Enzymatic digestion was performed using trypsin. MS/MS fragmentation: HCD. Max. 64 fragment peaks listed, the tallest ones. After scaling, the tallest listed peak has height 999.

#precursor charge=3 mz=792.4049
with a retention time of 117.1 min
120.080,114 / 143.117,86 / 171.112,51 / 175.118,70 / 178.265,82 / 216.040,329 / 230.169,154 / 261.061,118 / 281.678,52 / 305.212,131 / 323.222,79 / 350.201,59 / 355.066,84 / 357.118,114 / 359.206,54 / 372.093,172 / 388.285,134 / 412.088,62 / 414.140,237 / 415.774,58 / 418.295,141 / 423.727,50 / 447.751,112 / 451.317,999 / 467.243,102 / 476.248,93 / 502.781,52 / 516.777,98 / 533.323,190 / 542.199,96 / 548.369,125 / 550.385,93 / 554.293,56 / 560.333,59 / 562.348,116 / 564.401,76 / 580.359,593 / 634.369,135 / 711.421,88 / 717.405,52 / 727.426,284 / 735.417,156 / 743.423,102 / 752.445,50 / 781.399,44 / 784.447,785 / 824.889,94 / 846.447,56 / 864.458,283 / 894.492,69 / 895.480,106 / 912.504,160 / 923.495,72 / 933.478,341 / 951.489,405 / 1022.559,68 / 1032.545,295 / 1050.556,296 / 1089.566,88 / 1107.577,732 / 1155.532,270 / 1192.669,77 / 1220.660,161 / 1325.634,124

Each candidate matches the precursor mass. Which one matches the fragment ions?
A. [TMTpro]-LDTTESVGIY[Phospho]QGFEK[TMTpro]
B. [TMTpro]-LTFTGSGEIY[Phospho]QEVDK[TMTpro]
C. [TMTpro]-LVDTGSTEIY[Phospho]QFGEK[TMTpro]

Pick A, [TMTpro]-LDTTESVGIY[Phospho]QGFEK[TMTpro]. Matching b and y ions: 16 for A, 2 for B and 8 for C.

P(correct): 99%
Fragment matches: 451.317 [y1], 580.359 [y2], 727.426 [y3], 784.447 [y4], 912.504 [y5], 1155.532 [y6], 1325.634 [y8], 418.295 [b1], 533.323 [b2], 634.369 [b3], 735.417 [b4], 864.458 [b5], 951.489 [b6], 1050.556 [b7], 1107.577 [b8], 1220.660 [b9], 562.348 [y2-18], 281.678 [y2-18^2], 894.492 [y5-18], 895.480 [y5-17], 447.751 [y5-18^2], 717.405 [b4-18], 846.447 [b5-18], 933.478 [b6-18], 1032.545 [b7-18], 1089.566 [b8-18], 923.495 [a6], 1022.559 [a7], 1192.669 [a9], 143.117 [int(GI-28)], 171.112 [int(GI)], 357.118 [int(IY[Phospho])], 372.093 [int(Y[Phospho]Q)], 414.140 [int(GIY[Phospho])], 542.199 [int(GIY[Phospho]Q)], 120.080 [imm. F], 216.040 [imm. Y(ph)], 305.212 [cleaved tag]